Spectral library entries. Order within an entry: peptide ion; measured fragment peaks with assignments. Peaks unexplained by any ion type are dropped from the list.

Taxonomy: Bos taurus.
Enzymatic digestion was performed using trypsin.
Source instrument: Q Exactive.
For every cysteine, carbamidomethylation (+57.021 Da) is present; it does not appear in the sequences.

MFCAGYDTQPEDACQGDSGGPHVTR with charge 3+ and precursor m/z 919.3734
204.080[76] int(CA-CO)
227.102[79] int(PE)
232.074[180] int(CA)
251.120[812] a2
276.165[395] y2
279.116[261] b2
289.095[334] int(CQ)
342.128[284] int(PED)
375.235[153] y3
413.165[152] int(PEDA)
439.145[354] b3
609.346[194] y5
723.387[136] y7
810.419[827] y8
841.860[522] y16²⁺
842.361[856] y16²⁺ iso1
897.380[210] y17-NH3²⁺
925.446[134] y9
982.465[589] y10
1110.527[327] y11
1270.553[253] y12
1271.563[281] y12 iso1
1341.592[356] y13
1456.615[240] y14
1682.712[780] y16
1683.714[1000] y16 iso1
Probability correct: 99%

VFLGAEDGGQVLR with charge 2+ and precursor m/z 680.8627
101.071[24] immonium Q
102.055[23] immonium E
120.081[563] immonium F
143.118[73] int(LG-CO)
171.112[80] int(LG)
175.118[141] y1
201.086[47] int(AE)
219.148[621] a2
228.133[22] int(QV)
233.164[112] int(FL-CO)
242.149[59] int(LGA)
243.108[22] int(GGQ)
247.143[457] b2
261.159[42] int(FL)
288.202[46] y2
318.180[177] int(FLG)
387.270[46] y3
515.329[40] y4
572.350[62] y5
629.371[580] y6
744.397[359] y7
855.425[44] y8-H2O
873.439[281] y8
944.475[234] y9
1001.497[1000] y10
1114.580[455] y11
1261.642[41] y12
Probability correct: 99%

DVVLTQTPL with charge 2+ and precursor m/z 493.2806
70.066[852] immonium P
72.081[334] immonium V
86.097[342] immonium L/I
101.071[83] immonium Q
187.107[855] a2
212.102[96] int(TQ-H2O)
215.102[449] b2
229.154[1000] y2
230.113[156] int(TQ)
314.169[174] b3
330.202[99] y3
331.160[41] int(TQT)
Probability correct: 98%

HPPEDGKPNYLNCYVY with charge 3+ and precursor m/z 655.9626
136.075[1000] immonium Y
182.081[348] y1
212.102[148] int(PN)
235.118[326] b2
281.149[78] y2
314.161[73] b3-H2O
375.165[126] int(PNY)
558.231[57] b5-H2O
559.256[63] b10-H2O²⁺
559.752[80] b10-NH3²⁺
568.260[172] b10²⁺
576.238[99] b5
624.297[88] int(PPEDGK)
624.804[90] b11²⁺
650.288[68] precursor-NH3³⁺
761.350[52] b7
Probability correct: 99%

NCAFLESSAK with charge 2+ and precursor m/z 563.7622
84.045[237] immonium E-H2O
84.081[140] immonium K-NH3
86.097[977] immonium L/I
87.056[484] a1
102.055[222] immonium E
120.081[291] immonium F
129.102[421] y1-H2O
133.043[289] immonium C(cam)
147.113[461] y1
189.086[587] int(ES-CO)
217.081[317] int(ES)
218.149[112] y2
258.054[293] b2-NH3
275.080[1000] b2
305.182[237] y3
346.117[440] b3
392.212[899] y4
503.244[308] y5-H2O
521.256[720] y5
634.337[811] y6
781.406[793] y7
852.442[926] y8
Probability correct: 99%